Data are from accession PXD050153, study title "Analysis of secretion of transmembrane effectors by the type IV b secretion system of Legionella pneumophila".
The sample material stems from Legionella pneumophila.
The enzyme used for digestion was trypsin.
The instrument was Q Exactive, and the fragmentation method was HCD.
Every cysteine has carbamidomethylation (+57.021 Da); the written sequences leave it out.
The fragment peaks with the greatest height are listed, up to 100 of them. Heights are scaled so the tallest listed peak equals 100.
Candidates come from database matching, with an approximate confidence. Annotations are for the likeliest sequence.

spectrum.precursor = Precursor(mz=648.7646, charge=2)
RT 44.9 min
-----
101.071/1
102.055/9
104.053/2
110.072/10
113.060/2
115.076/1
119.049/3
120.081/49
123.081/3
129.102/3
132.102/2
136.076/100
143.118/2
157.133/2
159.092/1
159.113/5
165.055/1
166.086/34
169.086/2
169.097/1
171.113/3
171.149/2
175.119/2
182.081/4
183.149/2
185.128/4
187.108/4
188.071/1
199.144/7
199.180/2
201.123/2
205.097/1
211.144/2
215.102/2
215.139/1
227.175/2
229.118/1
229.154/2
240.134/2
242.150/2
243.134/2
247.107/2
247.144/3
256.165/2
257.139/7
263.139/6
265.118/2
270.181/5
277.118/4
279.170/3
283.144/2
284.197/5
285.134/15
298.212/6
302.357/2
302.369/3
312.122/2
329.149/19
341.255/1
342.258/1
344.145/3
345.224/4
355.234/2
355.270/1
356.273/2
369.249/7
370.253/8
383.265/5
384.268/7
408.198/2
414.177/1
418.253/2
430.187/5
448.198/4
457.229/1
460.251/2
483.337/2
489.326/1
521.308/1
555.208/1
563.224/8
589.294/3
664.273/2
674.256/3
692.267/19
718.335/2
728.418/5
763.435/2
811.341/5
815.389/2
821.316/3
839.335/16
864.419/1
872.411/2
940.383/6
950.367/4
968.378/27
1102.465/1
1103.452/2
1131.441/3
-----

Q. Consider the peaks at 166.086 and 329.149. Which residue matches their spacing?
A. The spacing of 163.063 matches tyrosine (Y), whose residue mass is 163.063.

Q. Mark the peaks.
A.
166.086  y1 +F
329.149  y2 +Y
285.134  b2 +HF
448.198  b3 +Y
563.224  b4 +D
692.267  b5 +E
839.335  b6 +F
968.378  b7 +E
1131.441  b8 +Y
430.187  b3-H2O
674.256  b5-H2O
950.367  b7-H2O
257.139  a2
664.273  a5
811.341  a6
940.383  a7
1103.452  a8
277.118  EF internal
555.208  FYDE internal
102.055  Imm-E
110.072  Imm-H
120.081  Imm-F
136.076  Imm-Y

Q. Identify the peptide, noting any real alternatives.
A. HFYDEFEYF [99%]

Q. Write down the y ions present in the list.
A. y1 and y2.

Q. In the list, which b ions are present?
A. b2, b3, b4, b5, b6, b7 and b8.

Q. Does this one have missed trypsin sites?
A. No missed cleavages.